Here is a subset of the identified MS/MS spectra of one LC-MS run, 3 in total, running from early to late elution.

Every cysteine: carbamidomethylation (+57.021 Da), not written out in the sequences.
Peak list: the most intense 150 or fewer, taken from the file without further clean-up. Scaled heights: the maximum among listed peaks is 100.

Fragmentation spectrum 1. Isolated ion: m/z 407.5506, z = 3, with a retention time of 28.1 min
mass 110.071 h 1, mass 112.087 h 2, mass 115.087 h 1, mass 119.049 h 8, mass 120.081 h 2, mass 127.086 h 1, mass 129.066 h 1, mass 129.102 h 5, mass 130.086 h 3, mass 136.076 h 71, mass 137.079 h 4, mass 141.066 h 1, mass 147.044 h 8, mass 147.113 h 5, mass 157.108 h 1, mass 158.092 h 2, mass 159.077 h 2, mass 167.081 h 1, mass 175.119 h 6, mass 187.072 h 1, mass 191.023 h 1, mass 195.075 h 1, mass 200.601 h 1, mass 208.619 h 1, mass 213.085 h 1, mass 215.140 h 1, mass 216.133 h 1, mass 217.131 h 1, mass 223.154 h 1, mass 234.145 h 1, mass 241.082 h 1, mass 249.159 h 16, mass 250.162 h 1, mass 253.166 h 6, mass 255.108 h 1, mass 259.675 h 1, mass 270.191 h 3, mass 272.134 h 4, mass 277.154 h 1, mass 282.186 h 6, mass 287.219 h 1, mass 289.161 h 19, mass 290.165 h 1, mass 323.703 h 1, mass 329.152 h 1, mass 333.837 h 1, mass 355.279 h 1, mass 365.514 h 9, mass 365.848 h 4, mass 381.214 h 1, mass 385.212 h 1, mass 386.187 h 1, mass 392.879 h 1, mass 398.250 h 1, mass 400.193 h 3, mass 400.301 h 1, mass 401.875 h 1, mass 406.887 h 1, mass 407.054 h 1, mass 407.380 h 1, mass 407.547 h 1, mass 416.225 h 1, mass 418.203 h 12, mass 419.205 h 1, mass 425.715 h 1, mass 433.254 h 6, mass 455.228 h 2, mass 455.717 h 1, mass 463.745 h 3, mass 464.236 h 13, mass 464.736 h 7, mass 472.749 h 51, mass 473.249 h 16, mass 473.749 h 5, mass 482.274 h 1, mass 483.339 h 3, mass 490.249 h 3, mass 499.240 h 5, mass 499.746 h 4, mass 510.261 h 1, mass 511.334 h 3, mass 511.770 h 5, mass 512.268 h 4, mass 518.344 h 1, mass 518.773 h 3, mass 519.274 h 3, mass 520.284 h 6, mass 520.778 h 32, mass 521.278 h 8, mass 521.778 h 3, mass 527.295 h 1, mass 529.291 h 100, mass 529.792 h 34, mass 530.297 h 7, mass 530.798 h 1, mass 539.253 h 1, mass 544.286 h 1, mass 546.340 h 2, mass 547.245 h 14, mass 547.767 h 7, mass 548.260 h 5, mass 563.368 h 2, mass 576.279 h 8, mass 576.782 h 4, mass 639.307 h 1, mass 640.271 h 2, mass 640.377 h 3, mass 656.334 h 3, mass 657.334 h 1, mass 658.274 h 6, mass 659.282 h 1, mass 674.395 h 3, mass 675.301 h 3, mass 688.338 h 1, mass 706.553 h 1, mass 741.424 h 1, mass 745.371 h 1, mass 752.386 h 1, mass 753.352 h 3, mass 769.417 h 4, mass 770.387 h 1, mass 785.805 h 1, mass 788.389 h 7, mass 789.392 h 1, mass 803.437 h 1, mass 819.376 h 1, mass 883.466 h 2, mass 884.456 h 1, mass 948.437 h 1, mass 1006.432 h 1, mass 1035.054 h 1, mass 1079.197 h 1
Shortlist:
  YLRLQEENR: 0.99
Chemical formula: C52H85N17O17 | Intensity explained: 74% | Measured neutral mass: 1219.630 Da | Residues whose order the peaks leave open: none
Fragment matches: 112.087 = imm. R-NH3 | 136.076 = imm. Y | 137.079 = imm. Y M+1 | 157.108 = y(1)-H2O | 158.092 = y(1)-NH3 | 175.119 = y(1) | 200.601 = y(3)-H2O++ | 208.619 = b(3)-NH3++ | 217.131 = b(3)++ | 249.159 = a(2) | 250.162 = a(2) M+1 | 270.191 = LR internal | 272.134 = y(2)-NH3 | 277.154 = b(2) | 289.161 = y(2) | 290.165 = y(2) M+1 | 329.152 = y(5)-H2O++ | 386.187 = y(6)-NH3++ | 398.250 = RLQ internal | 400.193 = y(3)-H2O | 401.875 = p-NH3+++ | 407.547 = p+++ | 416.225 = b(3)-NH3 | 418.203 = y(3) | 419.205 = y(3) M+1 | 433.254 = b(3) | 463.745 = y(7)-H2O++ | 464.236 = y(7)-NH3++ | 464.736 = y(7)-NH3++ M+1 | 472.749 = y(7)++ | 473.249 = y(7)++ M+1 | 473.749 = y(7)++ M+2 | 511.334 = LRLQ internal | 518.344 = a(4) | 520.284 = y(8)-H2O++ | 520.778 = y(8)-NH3++ | 521.278 = y(8)-NH3++ M+1 | 521.778 = y(8)-NH3++ M+2 | 527.295 = RLQE internal | 529.291 = y(8)++ | 529.792 = y(8)++ M+1 | 530.297 = y(8)++ M+2 | 530.798 = y(8)++ M+3 | 546.340 = b(4) | 547.245 = y(4) | 658.274 = y(5)-NH3 | 659.282 = y(5)-NH3 M+1 | 674.395 = b(5) | 675.301 = y(5) | 788.389 = y(6) | 789.392 = y(6) M+1 | 803.437 = b(6)

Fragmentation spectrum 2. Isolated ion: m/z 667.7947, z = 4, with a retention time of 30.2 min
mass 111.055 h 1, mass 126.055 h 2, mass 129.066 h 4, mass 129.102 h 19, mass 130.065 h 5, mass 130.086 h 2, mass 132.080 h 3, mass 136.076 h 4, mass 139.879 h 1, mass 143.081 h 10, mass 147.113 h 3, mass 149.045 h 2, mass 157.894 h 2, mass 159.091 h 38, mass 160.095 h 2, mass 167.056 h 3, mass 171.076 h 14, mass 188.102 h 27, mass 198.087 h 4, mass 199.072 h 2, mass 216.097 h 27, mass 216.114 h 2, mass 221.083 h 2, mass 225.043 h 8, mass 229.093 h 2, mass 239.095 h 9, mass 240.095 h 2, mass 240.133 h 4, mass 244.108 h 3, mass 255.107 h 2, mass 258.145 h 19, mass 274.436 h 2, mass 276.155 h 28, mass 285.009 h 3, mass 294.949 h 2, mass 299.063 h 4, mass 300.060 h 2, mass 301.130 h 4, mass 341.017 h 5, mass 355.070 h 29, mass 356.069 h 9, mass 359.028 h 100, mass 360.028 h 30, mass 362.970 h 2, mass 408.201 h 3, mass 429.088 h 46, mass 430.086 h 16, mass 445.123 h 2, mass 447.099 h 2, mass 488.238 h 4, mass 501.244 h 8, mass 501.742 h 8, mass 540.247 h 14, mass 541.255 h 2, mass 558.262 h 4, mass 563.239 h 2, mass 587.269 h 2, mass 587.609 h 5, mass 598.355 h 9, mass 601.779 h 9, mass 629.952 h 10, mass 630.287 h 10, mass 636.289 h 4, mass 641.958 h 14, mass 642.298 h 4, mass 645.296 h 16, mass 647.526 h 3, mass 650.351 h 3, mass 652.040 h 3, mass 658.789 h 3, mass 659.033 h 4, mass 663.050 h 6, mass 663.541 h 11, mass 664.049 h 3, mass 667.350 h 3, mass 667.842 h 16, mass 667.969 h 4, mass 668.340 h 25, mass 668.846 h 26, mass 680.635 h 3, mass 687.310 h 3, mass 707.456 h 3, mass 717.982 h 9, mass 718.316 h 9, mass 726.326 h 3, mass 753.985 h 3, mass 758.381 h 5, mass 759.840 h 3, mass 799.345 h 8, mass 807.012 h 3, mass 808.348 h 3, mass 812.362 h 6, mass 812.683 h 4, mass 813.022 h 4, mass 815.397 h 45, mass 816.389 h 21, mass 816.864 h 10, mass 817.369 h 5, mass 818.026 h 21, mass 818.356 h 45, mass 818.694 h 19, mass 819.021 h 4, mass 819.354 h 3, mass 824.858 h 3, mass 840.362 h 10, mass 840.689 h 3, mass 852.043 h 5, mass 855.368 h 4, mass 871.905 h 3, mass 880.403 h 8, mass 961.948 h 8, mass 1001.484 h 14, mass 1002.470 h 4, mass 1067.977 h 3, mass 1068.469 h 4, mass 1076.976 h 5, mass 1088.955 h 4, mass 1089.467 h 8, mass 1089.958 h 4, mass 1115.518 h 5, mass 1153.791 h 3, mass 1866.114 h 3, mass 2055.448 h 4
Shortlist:
  NTGGWNDYKNNNSSNWGGGRPDEK at M+1: 0.85
  other: 0.15
Chemical formula: C111H159N37O41 | Intensity explained: 41% | Protein: Trinucleotide repeat-containing gene 6B protein (TNRC6B, Q9UPQ9) | Organism: Homo sapiens | Measured neutral mass: 2667.150 Da (M+1 peak) | Residues whose order the peaks leave open: N1-T2, G3-W5, N6-D7, K9-N12, G18-R20, P21-D22
Fragment matches: 129.102 = y(1)-H2O | 130.065 = y(2)-NH3++ | 130.086 = y(1)-NH3 | 136.076 = imm. Y | 147.113 = y(1) | 159.091 = imm. W | 160.095 = imm. W M+1 | 188.102 = a(2) | 198.087 = b(2)-H2O | 199.072 = b(2)-NH3 | 216.097 = b(2) | 255.107 = b(3)-H2O | 258.145 = y(2)-H2O | 276.155 = y(2) | 301.130 = GGW internal | 408.201 = y(8)++ | 488.238 = y(4) | 501.244 = y(9)++ | 501.742 = y(9)++ M+1 | 558.262 = y(10)++ | 587.269 = y(16)+++ | 587.609 = y(16)+++ M+1 | 601.779 = y(11)++ | 636.289 = y(12)-H2O++ | 645.296 = y(12)++ | 663.050 = p-H2O++++ | 717.982 = y(19)+++ | 718.316 = y(19)+++ M+1 | 758.381 = y(7) | 815.397 = y(8) | 818.026 = y(22)+++ | 818.356 = y(22)+++ M+1 | 818.694 = y(22)+++ M+2 | 871.905 = y(16)-NH3++ | 880.403 = y(16)++ | 961.948 = y(17)++ | 1001.484 = y(9) | 1067.977 = y(19)-NH3++ | 1115.518 = y(10)

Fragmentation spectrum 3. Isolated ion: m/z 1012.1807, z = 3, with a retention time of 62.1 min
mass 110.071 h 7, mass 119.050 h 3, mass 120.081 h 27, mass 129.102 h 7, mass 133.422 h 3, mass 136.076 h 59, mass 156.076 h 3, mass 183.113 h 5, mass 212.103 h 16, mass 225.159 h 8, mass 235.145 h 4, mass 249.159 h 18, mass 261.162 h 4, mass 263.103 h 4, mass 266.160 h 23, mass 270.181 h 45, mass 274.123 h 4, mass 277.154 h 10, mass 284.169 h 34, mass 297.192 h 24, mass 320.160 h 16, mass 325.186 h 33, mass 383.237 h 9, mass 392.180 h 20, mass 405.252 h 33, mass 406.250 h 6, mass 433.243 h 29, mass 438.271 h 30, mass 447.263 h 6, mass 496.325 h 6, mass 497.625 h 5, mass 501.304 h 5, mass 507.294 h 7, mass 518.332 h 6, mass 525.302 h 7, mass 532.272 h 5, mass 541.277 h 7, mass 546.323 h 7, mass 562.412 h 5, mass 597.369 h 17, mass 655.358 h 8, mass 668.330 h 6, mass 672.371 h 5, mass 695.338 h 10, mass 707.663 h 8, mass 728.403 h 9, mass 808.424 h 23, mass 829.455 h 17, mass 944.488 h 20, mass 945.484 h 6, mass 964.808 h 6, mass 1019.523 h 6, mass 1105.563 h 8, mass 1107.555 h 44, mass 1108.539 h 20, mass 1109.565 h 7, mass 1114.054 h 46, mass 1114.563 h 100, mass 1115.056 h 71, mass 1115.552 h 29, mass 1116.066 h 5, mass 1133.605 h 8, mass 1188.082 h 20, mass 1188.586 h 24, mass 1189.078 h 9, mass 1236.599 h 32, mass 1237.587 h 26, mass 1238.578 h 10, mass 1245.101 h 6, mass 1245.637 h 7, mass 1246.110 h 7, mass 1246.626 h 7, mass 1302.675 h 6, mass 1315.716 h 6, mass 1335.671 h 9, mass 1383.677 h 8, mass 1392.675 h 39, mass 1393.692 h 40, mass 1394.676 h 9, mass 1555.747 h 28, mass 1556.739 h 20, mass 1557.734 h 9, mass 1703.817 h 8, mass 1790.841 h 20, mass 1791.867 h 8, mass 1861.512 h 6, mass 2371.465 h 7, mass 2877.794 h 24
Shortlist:
  LGVYIDFPGGILSFYGVEYDTMTLVHK: 0.99
Chemical formula: C144H212N30O40S | Intensity explained: 67% | Protein: Tripartite motif-containing protein 16 (TRIM16, O95361) | Organism: Homo sapiens | Measured neutral mass: 3033.520 Da | Residues whose order the peaks leave open: L1-V3, D6-F7, P8-G10, I11-F14, H26-K27
Fragment matches: 110.071 = imm. H | 120.081 = imm. F | 129.102 = y(1)-H2O | 136.076 = imm. Y | 212.103 = PGG internal | 249.159 = YI-CO internal | 263.103 = DF internal | 266.160 = y(2)-H2O | 270.181 = b(3) | 277.154 = YI internal | 284.169 = y(2) | 320.160 = GVY internal | 325.186 = PGGI internal | 383.237 = y(3) | 392.180 = YID internal | 433.243 = b(4) | 438.271 = PGGIL internal | 496.325 = y(4) | 518.332 = a(5) | 525.302 = PGGILS internal | 546.323 = b(5) | 597.369 = y(5) | 668.330 = y(11)++ | 728.403 = y(6) | 808.424 = b(7) | 829.455 = y(7) | 944.488 = y(8) | 945.484 = y(8) M+1 | 1019.523 = b(10) | 1105.563 = y(20)-NH3++ | 1107.555 = y(9) | 1114.054 = y(20)++ | 1114.563 = y(20)++ M+1 | 1115.056 = y(20)++ M+2 | 1115.552 = y(20)++ M+3 | 1236.599 = y(10) | 1245.101 = y(22)++ | 1335.671 = y(11) | 1392.675 = y(12) | 1555.747 = y(13) | 1556.739 = y(13) M+1 | 1557.734 = y(13) M+2

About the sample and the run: organism=Homo sapiens. Peptides were produced with trypsin as the protease. Fragmentation used: HCD.